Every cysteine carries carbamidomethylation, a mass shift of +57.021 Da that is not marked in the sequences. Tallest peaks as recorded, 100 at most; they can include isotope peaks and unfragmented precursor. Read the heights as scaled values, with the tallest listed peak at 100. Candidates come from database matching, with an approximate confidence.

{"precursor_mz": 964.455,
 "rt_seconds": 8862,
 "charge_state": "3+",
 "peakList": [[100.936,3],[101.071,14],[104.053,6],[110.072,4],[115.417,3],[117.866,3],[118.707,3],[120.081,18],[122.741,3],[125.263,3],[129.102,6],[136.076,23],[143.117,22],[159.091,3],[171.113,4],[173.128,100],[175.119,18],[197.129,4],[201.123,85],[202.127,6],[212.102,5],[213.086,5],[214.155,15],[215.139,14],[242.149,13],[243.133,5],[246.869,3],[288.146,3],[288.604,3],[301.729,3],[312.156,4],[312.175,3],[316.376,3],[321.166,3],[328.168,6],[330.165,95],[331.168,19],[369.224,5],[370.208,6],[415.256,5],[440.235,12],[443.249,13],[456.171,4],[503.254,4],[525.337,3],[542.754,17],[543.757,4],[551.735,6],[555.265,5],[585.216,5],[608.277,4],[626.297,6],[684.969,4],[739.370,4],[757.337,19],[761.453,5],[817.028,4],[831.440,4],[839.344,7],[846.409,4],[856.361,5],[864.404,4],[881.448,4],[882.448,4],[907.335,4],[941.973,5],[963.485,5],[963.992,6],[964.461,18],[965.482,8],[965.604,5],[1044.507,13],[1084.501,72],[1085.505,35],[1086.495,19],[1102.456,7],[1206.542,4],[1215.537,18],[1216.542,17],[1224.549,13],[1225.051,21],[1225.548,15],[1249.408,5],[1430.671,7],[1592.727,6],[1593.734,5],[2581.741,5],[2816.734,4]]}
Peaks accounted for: 175.119 y1, 312.175 y2, 440.235 y3, 555.265 y4, 626.297 y5, 757.337 y6, 1084.501 y9, 542.754 y9++, 1215.537 y10, 608.277 y10++, 1592.727 y13, 846.409 y14++, 1224.549 y21++, 201.123 b2, 330.165 b3, 443.249 b4, 312.156 b3-H2O, 173.128 a2, 415.256 a4, 143.117 internal-AV-CO, 171.113 internal-AV, 197.129 internal-TL-H2O, 215.139 internal-TL, 243.133 internal-EL, 328.168 internal-PMV, 456.171 internal-PEDN, 585.216 internal-PEDNE, 101.071 imm Q, 104.053 imm M, 110.072 imm H, 136.076 imm Y, 202.127 b2 13C, 331.168 b3 13C, 1085.505 y9 13C, 1216.542 y10 13C, 1225.051 y21++ 13C, 1225.548 y21++ 13C2, 1593.734 y13 13C
Best match: TVELPEDNETAVYTLMPMVMADQHR isolated at M+1 (very likely)
Molecular formula: C123H196N32O42S3
Explained intensity: 72%
Bonds covered: 13 of 24
Organism: Homo sapiens

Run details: Source organism: Homo sapiens. Digestion was done with trypsin. Fragmented using HCD.